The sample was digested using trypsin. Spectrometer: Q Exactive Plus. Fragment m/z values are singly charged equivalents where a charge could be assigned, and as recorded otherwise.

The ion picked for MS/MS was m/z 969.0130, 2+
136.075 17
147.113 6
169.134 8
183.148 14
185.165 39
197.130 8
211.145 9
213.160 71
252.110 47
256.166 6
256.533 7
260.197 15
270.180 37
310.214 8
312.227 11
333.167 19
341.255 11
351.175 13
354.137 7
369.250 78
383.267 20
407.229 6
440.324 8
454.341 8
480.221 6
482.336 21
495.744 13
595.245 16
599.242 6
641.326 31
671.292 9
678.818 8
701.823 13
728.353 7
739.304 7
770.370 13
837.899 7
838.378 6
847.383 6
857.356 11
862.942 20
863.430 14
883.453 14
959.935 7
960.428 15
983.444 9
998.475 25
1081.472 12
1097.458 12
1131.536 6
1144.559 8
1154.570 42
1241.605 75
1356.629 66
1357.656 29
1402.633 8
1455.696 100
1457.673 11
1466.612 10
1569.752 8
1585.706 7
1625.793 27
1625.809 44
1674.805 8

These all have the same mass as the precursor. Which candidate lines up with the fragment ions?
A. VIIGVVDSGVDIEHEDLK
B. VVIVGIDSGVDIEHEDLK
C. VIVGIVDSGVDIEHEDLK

C

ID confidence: 0.99
Peak labels: 147.113 = y1, 185.165 = a2, 213.160 = b2, 260.197 = y2, 270.180 = int. IVG, 312.227 = b3, 341.255 = a4, 369.250 = b4, 383.267 = int. IVGI, 454.341 = a5, 482.336 = b5, 641.326 = y5, 678.818 = y12++, 728.353 = y13++, 770.370 = y6, 862.942 = y16++, 883.453 = y7, 998.475 = y8, 1154.570 = y10, 1241.605 = y11, 1356.629 = y12, 1455.696 = y13, 1625.809 = y15